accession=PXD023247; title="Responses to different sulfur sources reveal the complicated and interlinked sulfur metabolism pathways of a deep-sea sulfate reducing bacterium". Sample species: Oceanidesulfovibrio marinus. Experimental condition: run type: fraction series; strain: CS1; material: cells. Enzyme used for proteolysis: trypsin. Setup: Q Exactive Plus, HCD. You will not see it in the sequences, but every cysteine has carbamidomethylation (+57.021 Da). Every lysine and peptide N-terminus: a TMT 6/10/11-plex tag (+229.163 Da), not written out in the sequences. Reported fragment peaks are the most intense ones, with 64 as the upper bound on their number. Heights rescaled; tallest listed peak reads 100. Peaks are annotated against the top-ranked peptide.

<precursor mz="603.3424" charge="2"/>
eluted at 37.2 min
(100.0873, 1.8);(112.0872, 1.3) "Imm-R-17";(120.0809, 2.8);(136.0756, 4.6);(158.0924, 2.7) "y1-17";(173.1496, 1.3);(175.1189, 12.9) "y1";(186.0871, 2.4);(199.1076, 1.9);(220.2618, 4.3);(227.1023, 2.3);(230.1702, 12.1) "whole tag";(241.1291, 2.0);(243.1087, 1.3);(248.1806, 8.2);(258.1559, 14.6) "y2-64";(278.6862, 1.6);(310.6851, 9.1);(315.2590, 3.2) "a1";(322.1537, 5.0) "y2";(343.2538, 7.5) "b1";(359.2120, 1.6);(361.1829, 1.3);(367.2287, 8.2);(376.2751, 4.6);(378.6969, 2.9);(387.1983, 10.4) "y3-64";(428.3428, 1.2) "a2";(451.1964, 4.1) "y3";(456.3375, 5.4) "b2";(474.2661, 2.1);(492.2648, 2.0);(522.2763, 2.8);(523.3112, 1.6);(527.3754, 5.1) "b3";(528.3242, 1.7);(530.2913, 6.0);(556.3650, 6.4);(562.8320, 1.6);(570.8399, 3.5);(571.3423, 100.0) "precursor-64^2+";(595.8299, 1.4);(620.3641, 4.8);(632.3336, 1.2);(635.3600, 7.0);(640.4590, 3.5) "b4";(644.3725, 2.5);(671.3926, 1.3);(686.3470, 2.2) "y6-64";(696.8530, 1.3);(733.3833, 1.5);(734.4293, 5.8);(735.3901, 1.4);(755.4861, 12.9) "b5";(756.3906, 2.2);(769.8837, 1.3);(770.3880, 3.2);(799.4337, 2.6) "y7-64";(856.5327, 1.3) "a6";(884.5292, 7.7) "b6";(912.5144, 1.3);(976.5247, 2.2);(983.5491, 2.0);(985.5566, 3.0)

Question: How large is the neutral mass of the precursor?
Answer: It comes to 1204.670 Da, via (m/z − 1.00728) × 2.

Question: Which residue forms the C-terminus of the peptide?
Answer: Arginine, symbol R.

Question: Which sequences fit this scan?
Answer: LIAIDEM[Oxidation]R, 99%
Apparently also in the isolation window: EYLVGQGVDPM[Oxidation]K (3+), giving 376.28 = y1 | 522.28 = b2 | 523.31 = y2 | 620.36 = y3 | 635.36 = b3 | 734.43 = b4 | 735.39 = y4 | 976.52 = b7